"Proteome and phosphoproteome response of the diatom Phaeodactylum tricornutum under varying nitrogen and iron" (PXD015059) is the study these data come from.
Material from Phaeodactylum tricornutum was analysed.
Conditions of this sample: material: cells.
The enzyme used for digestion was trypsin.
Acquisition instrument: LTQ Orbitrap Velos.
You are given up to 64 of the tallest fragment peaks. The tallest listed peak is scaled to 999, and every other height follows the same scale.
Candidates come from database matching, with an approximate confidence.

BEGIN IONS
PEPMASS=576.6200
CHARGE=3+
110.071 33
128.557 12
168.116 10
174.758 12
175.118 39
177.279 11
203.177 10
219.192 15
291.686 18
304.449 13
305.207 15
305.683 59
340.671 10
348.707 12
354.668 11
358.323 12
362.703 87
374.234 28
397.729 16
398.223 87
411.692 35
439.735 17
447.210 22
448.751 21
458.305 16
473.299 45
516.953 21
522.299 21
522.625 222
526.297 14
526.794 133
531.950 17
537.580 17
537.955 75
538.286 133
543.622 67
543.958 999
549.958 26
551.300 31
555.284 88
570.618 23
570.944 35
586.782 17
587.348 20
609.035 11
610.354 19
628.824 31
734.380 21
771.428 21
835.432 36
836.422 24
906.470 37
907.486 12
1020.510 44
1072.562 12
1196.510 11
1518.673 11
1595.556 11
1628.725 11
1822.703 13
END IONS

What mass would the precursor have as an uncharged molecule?
With 1.00728 as the proton mass, (m/z − 1.00728) × 3 = 1726.838 Da.

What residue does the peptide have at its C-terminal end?
R, arginine.

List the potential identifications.
1) (+304.21)-S(+79.97)VHNATM(+15.99)EALVR	99%

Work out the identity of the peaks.
543.958	parent-H3PO4^3
555.284	parent-CH4SO^3
398.223	b5-H3PO4^2
362.703	b4-H3PO4^2
305.683	b3-H3PO4^2
473.299	b2-H3PO4
1020.510	y9
175.118	y1
906.470	y8
835.432	y7
570.944	parent-NH3^3
411.692	b4^2
110.071	imm H
628.824	y11^2
570.618	parent-H2O^3
447.210	b5^2
771.428	y7-CH4SO
734.380	y6
448.751	b6-H3PO4^2
587.348	y5
610.354	b3-H3PO4
586.782	b8-H3PO4^2
458.305	y4
354.668	b3^2